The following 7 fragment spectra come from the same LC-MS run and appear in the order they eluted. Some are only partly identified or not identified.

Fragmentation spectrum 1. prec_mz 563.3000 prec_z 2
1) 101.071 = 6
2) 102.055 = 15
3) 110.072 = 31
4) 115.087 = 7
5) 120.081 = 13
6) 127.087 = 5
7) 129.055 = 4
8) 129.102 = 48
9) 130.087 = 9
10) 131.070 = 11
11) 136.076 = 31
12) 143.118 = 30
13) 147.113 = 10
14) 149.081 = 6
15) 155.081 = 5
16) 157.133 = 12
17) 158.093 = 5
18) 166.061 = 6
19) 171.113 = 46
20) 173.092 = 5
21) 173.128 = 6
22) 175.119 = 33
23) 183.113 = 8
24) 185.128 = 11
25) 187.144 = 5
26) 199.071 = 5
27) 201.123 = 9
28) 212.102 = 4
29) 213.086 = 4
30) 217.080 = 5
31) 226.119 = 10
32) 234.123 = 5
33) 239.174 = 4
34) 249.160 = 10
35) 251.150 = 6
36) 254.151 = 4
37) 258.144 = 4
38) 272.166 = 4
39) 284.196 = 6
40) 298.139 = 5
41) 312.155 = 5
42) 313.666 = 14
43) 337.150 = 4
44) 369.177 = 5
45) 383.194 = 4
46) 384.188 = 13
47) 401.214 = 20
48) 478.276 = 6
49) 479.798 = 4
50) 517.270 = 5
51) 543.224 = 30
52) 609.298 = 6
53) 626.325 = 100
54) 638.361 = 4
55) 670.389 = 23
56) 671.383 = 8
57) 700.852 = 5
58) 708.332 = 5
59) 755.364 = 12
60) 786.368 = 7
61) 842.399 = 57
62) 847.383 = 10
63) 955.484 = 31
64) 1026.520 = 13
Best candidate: VALSEPQPER
Confidence in the match: 0.99
Elemental formula: C48H80N14O17 | Intensity explained: 56% | Source protein: Serrate RNA effector molecule homolog (SRRT, Q9BXP5)
Peak assignments:
175.119: y1
401.214: y3
626.325: y5
313.666: y5++
755.364: y6
842.399: y7
955.484: y8
1026.520: y9
171.113: b2
284.196: b3
158.093: y1-NH3
384.188: y3-NH3
609.298: y5-NH3
143.118: a2
157.133: internal AL-CO
173.128: internal LS-CO
183.113: internal LS-H2O
185.128: internal AL
199.071: internal SE-H2O
201.123: internal LS
217.080: internal SE
226.119: internal PQ
101.071: Q immonium
102.055: E immonium

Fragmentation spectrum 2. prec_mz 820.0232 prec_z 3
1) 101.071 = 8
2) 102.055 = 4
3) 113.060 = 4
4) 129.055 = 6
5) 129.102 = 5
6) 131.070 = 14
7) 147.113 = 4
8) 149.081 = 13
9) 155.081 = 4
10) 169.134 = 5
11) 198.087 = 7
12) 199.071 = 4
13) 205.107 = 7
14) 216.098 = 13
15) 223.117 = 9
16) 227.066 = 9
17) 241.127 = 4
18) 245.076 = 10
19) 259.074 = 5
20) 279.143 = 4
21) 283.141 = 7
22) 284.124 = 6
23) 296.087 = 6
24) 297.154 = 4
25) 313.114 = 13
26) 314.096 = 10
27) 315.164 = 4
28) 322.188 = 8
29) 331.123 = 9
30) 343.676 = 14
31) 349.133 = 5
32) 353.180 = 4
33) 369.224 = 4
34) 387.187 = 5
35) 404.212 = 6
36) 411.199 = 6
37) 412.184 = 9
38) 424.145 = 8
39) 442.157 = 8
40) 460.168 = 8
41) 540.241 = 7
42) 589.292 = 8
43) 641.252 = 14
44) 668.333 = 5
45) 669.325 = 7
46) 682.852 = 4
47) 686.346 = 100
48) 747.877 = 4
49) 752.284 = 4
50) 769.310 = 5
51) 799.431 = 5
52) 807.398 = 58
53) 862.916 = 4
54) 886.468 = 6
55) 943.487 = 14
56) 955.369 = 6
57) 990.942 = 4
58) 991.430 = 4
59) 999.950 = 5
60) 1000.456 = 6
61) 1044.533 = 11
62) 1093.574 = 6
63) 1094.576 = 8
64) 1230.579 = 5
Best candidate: EDSQPGEQNDQGETGSLPGQQEK
Confidence in the match: 0.99
Elemental formula: C97H152N30O45 | Intensity explained: 63% | Source protein: Zinc finger and BTB domain-containing protein 40 (ZBTB40, Q9NUA8)
Peak assignments:
147.113: y1
404.212: y3
589.292: y5
686.346: y6
343.676: y6++
799.431: y7
886.468: y8
943.487: y9
1044.533: y10
1230.579: y12
999.950: y19++
245.076: b2
460.168: b4
129.102: y1-H2O
387.187: y3-NH3
668.333: y6-H2O
669.325: y6-NH3
990.942: y19-H2O++
991.430: y19-NH3++
227.066: b2-H2O
314.096: b3-H2O
442.157: b4-H2O
102.055: a1
155.081: internal PG
198.087: internal SQ-H2O
216.098: internal SQ
283.141: internal QPG
284.124: internal PGE
313.114: internal DSQ-H2O
331.123: internal DSQ
411.199: internal PGQQ
412.184: internal QPGE
540.241: internal PGQQE
641.252: internal PGEQND
101.071: Q immonium
1000.456: y19++ isotope

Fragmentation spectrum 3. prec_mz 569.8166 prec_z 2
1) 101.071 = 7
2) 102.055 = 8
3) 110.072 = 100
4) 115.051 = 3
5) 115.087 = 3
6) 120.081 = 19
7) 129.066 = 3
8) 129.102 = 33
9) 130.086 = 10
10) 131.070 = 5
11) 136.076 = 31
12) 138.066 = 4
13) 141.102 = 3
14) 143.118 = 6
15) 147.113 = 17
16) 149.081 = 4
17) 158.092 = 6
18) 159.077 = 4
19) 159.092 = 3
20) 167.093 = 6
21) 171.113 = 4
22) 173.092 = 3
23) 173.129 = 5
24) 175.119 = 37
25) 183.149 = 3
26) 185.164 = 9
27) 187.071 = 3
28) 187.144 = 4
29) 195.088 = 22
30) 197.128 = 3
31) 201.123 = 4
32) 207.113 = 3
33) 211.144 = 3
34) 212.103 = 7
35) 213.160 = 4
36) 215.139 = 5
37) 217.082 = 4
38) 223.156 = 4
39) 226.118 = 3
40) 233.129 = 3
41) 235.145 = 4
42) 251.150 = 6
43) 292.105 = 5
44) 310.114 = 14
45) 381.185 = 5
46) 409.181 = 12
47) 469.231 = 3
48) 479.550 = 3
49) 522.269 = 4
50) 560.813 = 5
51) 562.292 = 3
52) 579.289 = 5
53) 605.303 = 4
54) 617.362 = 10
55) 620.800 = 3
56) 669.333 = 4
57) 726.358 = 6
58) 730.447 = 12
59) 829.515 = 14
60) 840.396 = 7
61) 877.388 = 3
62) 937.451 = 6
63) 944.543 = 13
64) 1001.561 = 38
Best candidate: HGDVITIIDR
Confidence in the match: 0.99
Elemental formula: C49H83N15O16 | Intensity explained: 56% | Source protein: Proliferation marker protein Ki-67 (MKI67, P46013)
Peak assignments:
175.119: y1
617.362: y5
730.447: y6
829.515: y7
944.543: y8
1001.561: y9
195.088: b2
310.114: b3
409.181: b4
522.269: b5
158.092: y1-NH3
292.105: b3-H2O
605.303: b6-H2O
167.093: a2
381.185: a4
560.813: p-H2O++
185.164: internal VI-CO
187.144: internal IT-CO
197.128: internal IT-H2O
213.160: internal VI
215.139: internal IT
110.072: H immonium

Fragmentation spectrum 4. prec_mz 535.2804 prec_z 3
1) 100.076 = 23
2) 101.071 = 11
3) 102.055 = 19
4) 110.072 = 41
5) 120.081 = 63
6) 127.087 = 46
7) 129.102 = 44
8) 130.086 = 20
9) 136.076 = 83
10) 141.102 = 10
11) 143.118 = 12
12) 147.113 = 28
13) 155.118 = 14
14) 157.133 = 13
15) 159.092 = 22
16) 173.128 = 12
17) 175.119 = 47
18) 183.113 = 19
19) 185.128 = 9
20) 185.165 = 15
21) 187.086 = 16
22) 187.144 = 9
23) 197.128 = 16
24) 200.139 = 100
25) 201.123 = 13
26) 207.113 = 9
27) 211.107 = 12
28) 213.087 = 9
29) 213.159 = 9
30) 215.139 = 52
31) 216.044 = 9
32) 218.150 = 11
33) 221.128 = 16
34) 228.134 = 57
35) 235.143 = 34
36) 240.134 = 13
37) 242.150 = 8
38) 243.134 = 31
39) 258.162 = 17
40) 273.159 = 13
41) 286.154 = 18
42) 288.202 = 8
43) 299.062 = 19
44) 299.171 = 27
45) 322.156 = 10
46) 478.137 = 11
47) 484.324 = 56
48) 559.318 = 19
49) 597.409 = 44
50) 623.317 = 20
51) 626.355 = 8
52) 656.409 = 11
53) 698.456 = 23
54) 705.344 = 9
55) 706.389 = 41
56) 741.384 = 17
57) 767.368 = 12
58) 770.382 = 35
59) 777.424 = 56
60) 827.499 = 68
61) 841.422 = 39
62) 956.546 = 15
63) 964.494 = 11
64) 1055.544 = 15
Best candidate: VWYVSNIDGTHIAK isolated at M+1
Confidence in the match: 0.80
Peak assignments:
147.113: y1
218.150: y2
626.355: y6
741.384: y7
1055.544: y10
286.154: b2
129.102: y1-H2O
130.086: y1-NH3
200.139: y2-H2O
201.123: y2-NH3
258.162: a2
110.072: H immonium
136.076: Y immonium
159.092: W immonium

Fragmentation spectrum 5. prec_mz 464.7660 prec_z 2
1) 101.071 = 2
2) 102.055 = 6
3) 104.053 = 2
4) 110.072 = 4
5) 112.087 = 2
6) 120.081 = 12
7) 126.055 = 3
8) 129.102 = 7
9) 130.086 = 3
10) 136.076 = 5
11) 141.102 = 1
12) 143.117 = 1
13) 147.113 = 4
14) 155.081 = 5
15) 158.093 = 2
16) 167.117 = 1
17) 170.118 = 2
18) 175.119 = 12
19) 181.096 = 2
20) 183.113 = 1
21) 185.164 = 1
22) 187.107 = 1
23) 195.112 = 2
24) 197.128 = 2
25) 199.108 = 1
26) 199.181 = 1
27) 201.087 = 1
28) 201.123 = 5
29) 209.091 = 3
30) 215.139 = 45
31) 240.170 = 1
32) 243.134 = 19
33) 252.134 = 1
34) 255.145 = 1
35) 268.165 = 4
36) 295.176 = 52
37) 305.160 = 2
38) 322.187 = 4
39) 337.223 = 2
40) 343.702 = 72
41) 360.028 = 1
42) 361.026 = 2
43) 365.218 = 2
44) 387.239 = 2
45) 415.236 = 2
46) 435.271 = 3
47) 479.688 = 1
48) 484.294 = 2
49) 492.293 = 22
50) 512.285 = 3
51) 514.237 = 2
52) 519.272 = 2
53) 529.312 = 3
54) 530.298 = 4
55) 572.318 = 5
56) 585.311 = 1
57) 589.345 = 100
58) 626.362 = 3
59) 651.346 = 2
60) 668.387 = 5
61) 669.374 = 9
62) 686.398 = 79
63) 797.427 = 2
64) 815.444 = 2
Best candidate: IEPPGLFR
Confidence in the match: 0.99
Elemental formula: C44H69N11O11 | Intensity explained: 84%
Peak assignments:
175.119: y1
322.187: y2
435.271: y3
492.293: y4
589.345: y5
295.176: y5++
686.398: y6
343.702: y6++
815.444: y7
243.134: b2
158.093: y1-NH3
305.160: y2-NH3
572.318: y5-NH3
669.374: y6-NH3
797.427: y7-H2O
215.139: a2
155.081: internal PG
167.117: internal PP-CO
195.112: internal PP
252.134: internal PPG
268.165: internal PGL
365.218: internal PPGL
415.236: internal PGLF
512.285: internal PPGLF
102.055: E immonium
112.087: R-NH3 immonium
120.081: F immonium

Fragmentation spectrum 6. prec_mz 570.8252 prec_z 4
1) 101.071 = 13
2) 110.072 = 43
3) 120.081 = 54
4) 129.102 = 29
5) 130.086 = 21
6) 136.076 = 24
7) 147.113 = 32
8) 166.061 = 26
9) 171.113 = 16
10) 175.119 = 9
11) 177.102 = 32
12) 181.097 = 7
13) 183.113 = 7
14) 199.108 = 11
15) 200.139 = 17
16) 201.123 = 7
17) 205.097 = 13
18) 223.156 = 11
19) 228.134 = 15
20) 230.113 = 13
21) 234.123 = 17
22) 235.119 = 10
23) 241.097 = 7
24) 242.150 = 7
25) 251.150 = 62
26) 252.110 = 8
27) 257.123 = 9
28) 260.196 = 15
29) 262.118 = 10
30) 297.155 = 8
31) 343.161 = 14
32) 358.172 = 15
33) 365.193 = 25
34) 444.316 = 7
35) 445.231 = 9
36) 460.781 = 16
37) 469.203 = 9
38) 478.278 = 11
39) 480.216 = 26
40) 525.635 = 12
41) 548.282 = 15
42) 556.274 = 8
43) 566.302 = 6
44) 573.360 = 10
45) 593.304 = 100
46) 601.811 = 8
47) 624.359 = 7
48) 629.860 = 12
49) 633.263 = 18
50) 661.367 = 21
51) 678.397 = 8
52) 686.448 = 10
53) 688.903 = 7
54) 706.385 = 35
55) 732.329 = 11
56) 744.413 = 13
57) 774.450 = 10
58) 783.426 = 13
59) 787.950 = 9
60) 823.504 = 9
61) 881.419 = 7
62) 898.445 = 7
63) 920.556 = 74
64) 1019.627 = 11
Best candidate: IHNIDIPTTQQVPHIEALLK
Confidence in the match: 0.99
Elemental formula: C103H170N28O30 | Intensity explained: 71% | Source protein: Structural maintenance of chromosomes flexible hinge domain-containing protein 1 (SMCHD1, A6NHR9)
Peak assignments:
147.113: y1
260.196: y2
444.316: y4
573.360: y5
686.448: y6
823.504: y7
920.556: y8
460.781: y8++
1019.627: y9
688.903: y12++
787.950: y14++
525.635: y14+++
251.150: b2
365.193: b3
478.278: b4
593.304: b5
297.155: b5++
706.385: b6
129.102: y1-H2O
130.086: y1-NH3
629.860: y11-NH3++
223.156: a2
678.397: a6
171.113: internal PT-CO
181.097: internal PT-H2O
199.108: internal PT
200.139: internal NI-CO
228.134: internal NI
230.113: internal TQ
235.119: internal PH
252.110: internal HN
257.123: internal QQ
343.161: internal NID
358.172: internal TQQ
480.216: internal HNID
548.282: internal PHIEA
556.274: internal PTTQQ
661.367: internal PHIEAL
101.071: Q immonium
110.072: H immonium

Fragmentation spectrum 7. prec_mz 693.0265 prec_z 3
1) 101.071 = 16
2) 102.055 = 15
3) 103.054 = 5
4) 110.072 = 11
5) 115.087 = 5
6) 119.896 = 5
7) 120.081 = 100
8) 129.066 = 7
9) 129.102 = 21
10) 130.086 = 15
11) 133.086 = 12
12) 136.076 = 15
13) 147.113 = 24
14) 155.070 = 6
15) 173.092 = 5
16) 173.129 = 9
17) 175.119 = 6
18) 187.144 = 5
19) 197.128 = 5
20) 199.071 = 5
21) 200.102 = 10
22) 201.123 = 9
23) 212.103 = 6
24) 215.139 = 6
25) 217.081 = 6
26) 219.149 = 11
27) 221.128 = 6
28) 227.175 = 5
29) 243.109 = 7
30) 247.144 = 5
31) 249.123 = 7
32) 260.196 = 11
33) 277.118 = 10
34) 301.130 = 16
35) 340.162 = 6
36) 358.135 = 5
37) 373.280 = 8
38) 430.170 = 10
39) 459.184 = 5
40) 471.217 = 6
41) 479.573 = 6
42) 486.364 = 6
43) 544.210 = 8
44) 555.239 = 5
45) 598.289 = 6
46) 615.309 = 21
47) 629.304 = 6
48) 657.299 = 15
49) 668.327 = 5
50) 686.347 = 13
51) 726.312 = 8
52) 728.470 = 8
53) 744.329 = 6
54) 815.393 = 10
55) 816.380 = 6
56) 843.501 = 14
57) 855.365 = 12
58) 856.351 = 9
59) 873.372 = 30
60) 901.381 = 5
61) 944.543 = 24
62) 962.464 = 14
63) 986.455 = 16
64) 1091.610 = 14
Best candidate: YHENLSEIFTDNQILLK
Confidence in the match: 0.99
Elemental formula: C94H145N23O30 | Intensity explained: 72% | Source protein: Zinc finger and BTB domain-containing protein 40 (ZBTB40, Q9NUA8)
Peak assignments:
147.113: y1
260.196: y2
373.280: y3
187.144: y3++
486.364: y4
728.470: y6
843.501: y7
944.543: y8
1091.610: y9
301.130: b2
430.170: b3
544.210: b4
657.299: b5
744.329: b6
873.372: b7
986.455: b8
129.102: y1-H2O
130.086: y1-NH3
726.312: b6-H2O
855.365: b7-H2O
856.351: b7-NH3
629.304: a5
173.129: internal LS-CO
199.071: internal SE-H2O
201.123: internal LS
217.081: internal SE
221.128: internal FT-CO
227.175: internal IL
243.109: internal NQ
249.123: internal FT
358.135: internal DNQ
459.184: internal TDNQ
471.217: internal DNQI
101.071: Q immonium
102.055: E immonium
110.072: H immonium
120.081: F immonium
136.076: Y immonium

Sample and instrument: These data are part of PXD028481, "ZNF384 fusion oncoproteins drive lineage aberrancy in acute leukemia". Origin (species): Homo sapiens. Cleaved with trypsin. Acquired on Q Exactive with HCD.